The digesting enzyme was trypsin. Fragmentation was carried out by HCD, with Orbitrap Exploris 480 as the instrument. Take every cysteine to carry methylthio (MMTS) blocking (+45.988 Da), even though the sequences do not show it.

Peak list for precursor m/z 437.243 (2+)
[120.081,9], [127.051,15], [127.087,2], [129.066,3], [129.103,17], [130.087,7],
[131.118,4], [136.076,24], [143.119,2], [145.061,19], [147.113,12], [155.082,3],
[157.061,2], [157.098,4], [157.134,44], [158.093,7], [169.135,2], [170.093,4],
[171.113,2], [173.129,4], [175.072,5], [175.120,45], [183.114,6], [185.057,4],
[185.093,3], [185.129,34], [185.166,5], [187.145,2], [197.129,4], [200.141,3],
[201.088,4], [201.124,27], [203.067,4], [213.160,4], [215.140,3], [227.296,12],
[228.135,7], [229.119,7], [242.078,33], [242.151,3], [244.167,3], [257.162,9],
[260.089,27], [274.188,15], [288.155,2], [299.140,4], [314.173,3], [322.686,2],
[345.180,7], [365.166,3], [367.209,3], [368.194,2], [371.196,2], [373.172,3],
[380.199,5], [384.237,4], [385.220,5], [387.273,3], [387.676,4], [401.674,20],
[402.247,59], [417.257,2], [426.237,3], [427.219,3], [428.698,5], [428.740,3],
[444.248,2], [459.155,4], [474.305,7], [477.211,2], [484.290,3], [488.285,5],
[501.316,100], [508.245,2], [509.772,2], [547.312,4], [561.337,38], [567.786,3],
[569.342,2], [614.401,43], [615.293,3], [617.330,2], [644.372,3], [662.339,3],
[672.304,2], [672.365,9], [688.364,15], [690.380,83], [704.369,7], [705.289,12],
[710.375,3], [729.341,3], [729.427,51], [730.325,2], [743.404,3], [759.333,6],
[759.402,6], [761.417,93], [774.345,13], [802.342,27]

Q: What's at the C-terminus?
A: Arginine, symbol R.

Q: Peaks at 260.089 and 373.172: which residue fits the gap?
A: The spacing of 113.083 matches leucine or isoleucine (L/I), whose residue mass is 113.084.

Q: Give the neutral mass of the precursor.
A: M = (m/z − 1.00728) × 2 = 872.471 Da.

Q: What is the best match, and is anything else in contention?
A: GSDLVQVR (confidence 0.99)

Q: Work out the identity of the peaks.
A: 501.316 is y4 | 402.247 is y3 | 729.427 is y6 | 175.120 is y1 | 614.401 is y5 | 242.078 is b3-H2O | 260.089 is b3 | 145.061 is b2 | 127.051 is b2-H2O | 274.188 is y2 | 257.162 is y2-NH3 | 345.180 is a4 | 158.093 is y1-NH3 | 385.220 is y3-NH3 | 384.237 is y3-H2O | 484.290 is y4-NH3 | 373.172 is b4

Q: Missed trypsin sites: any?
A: No missed cleavages.

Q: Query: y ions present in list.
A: y1, y2, y3, y4, y5 and y6.

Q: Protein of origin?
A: Probable pyruvate kinase, cytosolic isozyme (At4g26390, O65595), residues 205 to 212; the same sequence is also encoded elsewhere (other genes: 2).